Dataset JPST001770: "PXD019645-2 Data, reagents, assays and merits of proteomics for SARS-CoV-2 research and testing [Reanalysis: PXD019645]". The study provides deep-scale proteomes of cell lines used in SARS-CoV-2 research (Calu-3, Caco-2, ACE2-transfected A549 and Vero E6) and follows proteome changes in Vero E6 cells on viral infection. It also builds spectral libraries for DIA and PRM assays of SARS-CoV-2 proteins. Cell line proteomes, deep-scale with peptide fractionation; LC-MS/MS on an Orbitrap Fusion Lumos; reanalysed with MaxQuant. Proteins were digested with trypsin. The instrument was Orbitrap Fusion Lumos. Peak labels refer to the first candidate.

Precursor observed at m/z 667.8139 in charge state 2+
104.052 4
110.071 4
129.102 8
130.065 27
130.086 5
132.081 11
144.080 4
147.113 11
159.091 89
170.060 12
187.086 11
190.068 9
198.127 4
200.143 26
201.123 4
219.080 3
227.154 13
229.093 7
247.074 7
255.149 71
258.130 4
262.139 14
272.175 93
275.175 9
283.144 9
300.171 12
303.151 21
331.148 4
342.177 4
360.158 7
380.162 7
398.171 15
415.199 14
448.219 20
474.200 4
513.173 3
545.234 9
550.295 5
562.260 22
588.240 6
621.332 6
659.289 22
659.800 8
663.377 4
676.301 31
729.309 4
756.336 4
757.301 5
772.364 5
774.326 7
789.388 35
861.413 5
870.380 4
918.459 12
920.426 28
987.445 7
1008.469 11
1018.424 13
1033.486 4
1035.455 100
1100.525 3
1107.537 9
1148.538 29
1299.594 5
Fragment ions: 147.113 = y1 +K, 262.139 = y2 +D, 448.219 = y3 +W, 562.260 = y4 +N, 676.301 = y5 +N, 789.388 = y6 +L, 920.426 = y7 +M, 1035.455 = y8 +D, 1148.538 = y9 +L, 300.171 = b2 +WL, 415.199 = b3 +D, 129.102 = y1-H2O, 130.086 = y1-NH3, 545.234 = y4-NH3, 772.364 = y6-NH3, 1018.424 = y8-NH3, 756.336 = b6-NH3, 870.380 = b7-NH3, 272.175 = a2, 219.080 = int(DM-CO), 229.093 = int(NN), 247.074 = int(DM), 342.177 = int(LNN), 360.158 = int(LDM), 474.200 = int(DMLN), 104.052 = immonium M, 159.091 = immonium W
First choice: WLDMLNNWDK
Est. probability: 99%
Mods: none | Chemical formula: C61H87N15O17S | Error: +0.6 ppm | Share of listed intensity explained: 60% | Backbone bonds with an ion: 9 of 9 | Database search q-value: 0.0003 | Stretches of unproven order: none